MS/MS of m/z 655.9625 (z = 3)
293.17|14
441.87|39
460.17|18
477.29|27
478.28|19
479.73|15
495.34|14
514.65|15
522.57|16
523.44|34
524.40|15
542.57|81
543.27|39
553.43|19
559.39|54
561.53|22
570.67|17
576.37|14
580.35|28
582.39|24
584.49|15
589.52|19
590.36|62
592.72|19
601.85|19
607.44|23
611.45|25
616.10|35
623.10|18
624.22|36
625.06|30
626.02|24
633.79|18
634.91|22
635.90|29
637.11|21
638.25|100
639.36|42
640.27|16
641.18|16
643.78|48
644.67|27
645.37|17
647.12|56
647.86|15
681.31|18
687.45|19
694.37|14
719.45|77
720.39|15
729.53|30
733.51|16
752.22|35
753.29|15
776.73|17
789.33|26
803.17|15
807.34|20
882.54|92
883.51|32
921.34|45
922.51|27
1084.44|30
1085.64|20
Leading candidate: FSNETDLNYYEINDTK
How sure: 99%
Lower-ranked matches: none
Chemical formula: C86H124N20O33; Mass error: +0.9 ppm
Matched peaks:
441.87	y7++
460.17	b4-H2O or y4-NH3
477.29	y4
523.44	y8++
542.57	b9++
580.35	y9++
590.36	y5
624.22	b10++
694.37	b6 or y11++
719.45	y6
720.39	y6 isotope
789.33	b7-H2O
807.34	b7
882.54	y7
883.51	y7 isotope
921.34	b8
922.51	b8 isotope
1084.44	b9
1085.64	b9 isotope

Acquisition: Sample source (organism): Clostridioides difficile 050-P50-2011. Experimental condition: material: cells (cytoplasmic proteome); genotype: wild type; treatment: high iron; dose: 15 µM iron; time: exponential growth phase; medium: Clostridium difficile minimal medium (CDMM). Proteolysis: trypsin. Instrument = LTQ Orbitrap Elite; fragmentation = CID. Fragment masses are of low resolution, good to about 0.5 m/z.